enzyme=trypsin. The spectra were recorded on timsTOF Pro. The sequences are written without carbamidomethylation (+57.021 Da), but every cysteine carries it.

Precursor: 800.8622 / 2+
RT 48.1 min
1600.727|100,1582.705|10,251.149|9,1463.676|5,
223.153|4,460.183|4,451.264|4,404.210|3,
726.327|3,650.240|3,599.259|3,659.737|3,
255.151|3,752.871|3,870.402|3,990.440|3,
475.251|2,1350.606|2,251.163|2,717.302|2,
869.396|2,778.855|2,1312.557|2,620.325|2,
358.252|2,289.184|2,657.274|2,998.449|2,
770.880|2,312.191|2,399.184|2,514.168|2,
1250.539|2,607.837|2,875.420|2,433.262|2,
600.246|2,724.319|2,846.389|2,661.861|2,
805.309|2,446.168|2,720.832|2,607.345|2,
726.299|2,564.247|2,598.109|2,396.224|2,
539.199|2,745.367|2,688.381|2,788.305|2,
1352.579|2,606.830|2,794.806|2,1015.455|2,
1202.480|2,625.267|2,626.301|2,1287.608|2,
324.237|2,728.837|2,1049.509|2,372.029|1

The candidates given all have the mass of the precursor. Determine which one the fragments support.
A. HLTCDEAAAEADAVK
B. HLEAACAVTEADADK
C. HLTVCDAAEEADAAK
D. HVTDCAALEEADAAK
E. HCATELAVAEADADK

C; HLTVCDAAEEADAAK. Series b and y, matched ions: 4 for A, 3 for B, 14 for C, 6 for D and 1 for E.

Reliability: 99%
Fragment annotation: 223.153 [a2], 251.149 [b2], 289.184 [y3], 399.184 [b7²⁺], 404.210 [y4], 433.262 [b4-H2O], 446.168 [int. VCDA], 451.264 [b4], 475.251 [y5], 599.259 [b11²⁺], 625.267 [y12²⁺], 726.327 [b6], 875.420 [y9], 990.440 [y10], 1312.557 [b12], 1350.606 [y13], 1463.676 [y14], 1600.727 [p]